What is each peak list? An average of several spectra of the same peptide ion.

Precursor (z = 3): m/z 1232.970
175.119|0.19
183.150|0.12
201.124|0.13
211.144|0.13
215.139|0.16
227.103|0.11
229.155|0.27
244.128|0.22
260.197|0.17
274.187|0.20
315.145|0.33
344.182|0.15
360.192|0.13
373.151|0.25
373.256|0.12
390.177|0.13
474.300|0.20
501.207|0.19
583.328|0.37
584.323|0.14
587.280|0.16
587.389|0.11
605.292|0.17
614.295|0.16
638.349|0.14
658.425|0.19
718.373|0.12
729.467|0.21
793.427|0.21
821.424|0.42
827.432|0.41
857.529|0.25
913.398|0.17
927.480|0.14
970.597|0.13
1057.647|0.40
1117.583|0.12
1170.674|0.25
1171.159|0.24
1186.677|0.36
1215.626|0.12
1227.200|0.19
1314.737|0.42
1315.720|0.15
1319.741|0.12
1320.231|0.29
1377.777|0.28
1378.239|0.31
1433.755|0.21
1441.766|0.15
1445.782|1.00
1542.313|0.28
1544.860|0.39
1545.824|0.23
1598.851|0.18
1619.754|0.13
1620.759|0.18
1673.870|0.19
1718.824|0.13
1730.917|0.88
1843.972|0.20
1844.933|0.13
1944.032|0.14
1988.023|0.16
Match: DAWQLSNQN[+0.9840]GEIGLLLAETLIALN[+0.9840]RSEDAEAVLK
Posterior probability: 85%
Calculated monoisotopic mass: 3695.8894 Da; Explained intensity: 15%; Source protein: Chaperedoxin (cnoX, P77395); Protein's organism: Escherichia coli; Order not fixed by the main ion series: D1-W3, S6-N7, Q8-N9, G10-E11, I12-L16, A17-N24, R25-V32, L33-K34
Fragment ions: 260.197 [y2], 373.151 [b3], 501.207 [b4], 614.295 [b5], 1117.583 [y10], 1227.200 [y23^2], 1320.231 [y25^2], 1441.766 [y27^2], 1542.313 [y29^2], 1598.851 [y30^2], 1944.032 [y18]

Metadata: In terms of species, the sample is from Escherichia coli. The method of fragmentation was HCD.